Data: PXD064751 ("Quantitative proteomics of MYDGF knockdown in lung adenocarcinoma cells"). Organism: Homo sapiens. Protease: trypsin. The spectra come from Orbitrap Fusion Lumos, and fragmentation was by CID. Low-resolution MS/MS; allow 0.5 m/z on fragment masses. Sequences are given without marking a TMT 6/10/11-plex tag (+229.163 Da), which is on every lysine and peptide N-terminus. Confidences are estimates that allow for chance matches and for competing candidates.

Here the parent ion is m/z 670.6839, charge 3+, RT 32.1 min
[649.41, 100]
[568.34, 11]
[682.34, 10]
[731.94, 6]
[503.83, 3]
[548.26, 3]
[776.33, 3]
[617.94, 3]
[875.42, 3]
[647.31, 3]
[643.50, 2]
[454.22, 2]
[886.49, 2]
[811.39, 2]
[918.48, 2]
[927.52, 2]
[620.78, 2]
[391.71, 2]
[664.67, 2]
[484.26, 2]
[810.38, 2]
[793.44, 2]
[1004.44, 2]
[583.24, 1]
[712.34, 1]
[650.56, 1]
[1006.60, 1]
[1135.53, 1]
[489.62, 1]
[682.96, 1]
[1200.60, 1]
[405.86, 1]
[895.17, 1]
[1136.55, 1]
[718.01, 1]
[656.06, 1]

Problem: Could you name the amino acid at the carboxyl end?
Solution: Arginine, symbol R.

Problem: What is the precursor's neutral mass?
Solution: Multiplying (m/z − 1.00728) by 3 gives a neutral mass of 2009.030 Da.

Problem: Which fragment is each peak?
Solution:
548.26 y4
647.31 y5
776.33 y6
875.42 y7
1004.44 y8
1200.60 y10
454.22 b5 2+
503.83 b6 2+
568.34 b7 2+
617.94 b8 2+
682.34 b9 2+

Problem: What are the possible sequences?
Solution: RYNFPVEVEVPM[+15.9949]ER - 0.99